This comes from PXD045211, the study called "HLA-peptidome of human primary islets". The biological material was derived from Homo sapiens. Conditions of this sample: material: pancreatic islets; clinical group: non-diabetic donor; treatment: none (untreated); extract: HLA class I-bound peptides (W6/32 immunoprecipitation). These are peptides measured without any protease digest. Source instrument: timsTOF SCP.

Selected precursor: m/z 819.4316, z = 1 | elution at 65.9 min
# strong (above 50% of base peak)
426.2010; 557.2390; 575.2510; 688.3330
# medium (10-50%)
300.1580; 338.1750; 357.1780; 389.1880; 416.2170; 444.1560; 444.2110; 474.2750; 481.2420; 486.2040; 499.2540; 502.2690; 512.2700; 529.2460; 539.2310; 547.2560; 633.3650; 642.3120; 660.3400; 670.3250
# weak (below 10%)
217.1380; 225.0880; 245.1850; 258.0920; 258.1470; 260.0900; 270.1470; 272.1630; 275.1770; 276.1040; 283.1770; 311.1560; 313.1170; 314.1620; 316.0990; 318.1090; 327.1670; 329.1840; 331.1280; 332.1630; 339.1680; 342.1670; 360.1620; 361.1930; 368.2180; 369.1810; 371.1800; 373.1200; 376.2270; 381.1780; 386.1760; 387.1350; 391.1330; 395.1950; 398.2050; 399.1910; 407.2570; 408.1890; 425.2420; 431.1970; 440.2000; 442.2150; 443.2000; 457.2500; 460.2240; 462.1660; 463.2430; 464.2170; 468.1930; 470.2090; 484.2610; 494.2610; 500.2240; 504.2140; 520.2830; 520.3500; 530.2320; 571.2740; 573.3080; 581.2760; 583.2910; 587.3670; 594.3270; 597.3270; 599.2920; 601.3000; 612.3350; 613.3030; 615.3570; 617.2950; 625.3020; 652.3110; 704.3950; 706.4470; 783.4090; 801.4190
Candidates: {"DALGSMLI": 0.98}
Mods: none | Chemical formula: C35H62N8O12S | Mass error: +4.3 ppm | Backbone bonds with an ion: 7 of 7 | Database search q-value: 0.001 | From protein: Survival motor neuron protein (SMN1, Q16637) | Location: 258-265 | Organism: Homo sapiens | Observed mass: 818.424 Da
Explained peaks:
mz,ion
245.1850,y2
258.0920,int GSM-H2O
258.1470,int LGS
272.1630,a3
276.1040,int GSM
300.1580,b3
329.1840,a4
332.1630,int SML
339.1680,b4-H2O
357.1780,b4
376.2270,y3
389.1880,int LGSM
416.2170,a5
426.2010,b5-H2O
444.2110,b5
502.2690,y5-H2O
520.2830,y5
547.2560,a6
557.2390,b6-H2O
575.2510,b6
615.3570,y6-H2O
633.3650,y6
660.3400,a7
670.3250,b7-H2O
688.3330,b7
704.3950,y7
801.4190,parent-H2O